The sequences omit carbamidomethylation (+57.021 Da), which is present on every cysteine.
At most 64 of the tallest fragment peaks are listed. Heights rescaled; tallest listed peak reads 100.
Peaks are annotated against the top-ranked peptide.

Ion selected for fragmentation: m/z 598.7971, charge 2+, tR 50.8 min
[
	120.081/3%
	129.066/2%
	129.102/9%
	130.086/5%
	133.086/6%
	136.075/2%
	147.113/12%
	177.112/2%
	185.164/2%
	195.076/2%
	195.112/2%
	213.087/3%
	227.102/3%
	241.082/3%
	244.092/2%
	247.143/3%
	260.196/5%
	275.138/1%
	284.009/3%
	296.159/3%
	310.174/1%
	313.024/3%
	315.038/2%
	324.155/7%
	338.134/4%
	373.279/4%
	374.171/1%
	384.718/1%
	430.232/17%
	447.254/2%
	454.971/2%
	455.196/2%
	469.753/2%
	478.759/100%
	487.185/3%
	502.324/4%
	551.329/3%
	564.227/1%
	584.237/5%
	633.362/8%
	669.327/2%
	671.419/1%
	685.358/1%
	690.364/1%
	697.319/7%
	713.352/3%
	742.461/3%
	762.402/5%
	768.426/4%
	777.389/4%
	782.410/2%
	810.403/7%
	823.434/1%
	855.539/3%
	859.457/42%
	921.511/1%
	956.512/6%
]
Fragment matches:
| m/z | ion |
|---|---|
| 129.102 | y1-H2O |
| 130.086 | y1-NH3 |
| 147.113 | y1 |
| 195.112 | internal PP |
| 213.087 | a2 |
| 227.102 | internal EP |
| 241.082 | b2 |
| 260.196 | y2 |
| 324.155 | internal EPP |
| 338.134 | b3 |
| 373.279 | y3 |
| 374.171 | internal MEL |
| 430.232 | y7++ |
| 455.196 | internal PPEM |
| 469.753 | y8-H2O++ |
| 478.759 | y8++ |
| 487.185 | internal PEME |
| 502.324 | y4 |
| 564.227 | b5 |
| 584.237 | internal PPEME |
| 633.362 | y5 |
| 697.319 | internal PPEMEL |
| 713.352 | internal PEMELL |
| 762.402 | y6 |
| 859.457 | y7 |
| 956.512 | y8 |
Top candidate: (pyro)-QEPPEMELLK (prob. 99%)
Monoisotopic mass: 1195.5795 Da; Cleavages seen: 8 of 9; Protein match: Trafficking protein particle complex subunit 8 (TRAPPC8, Q9Y2L5); Protein positions: 1279-1288; Taxon: Homo sapiens

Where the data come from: Species of origin: Homo sapiens. Proteins were subjected to digestion with trypsin. MS/MS fragmentation: HCD.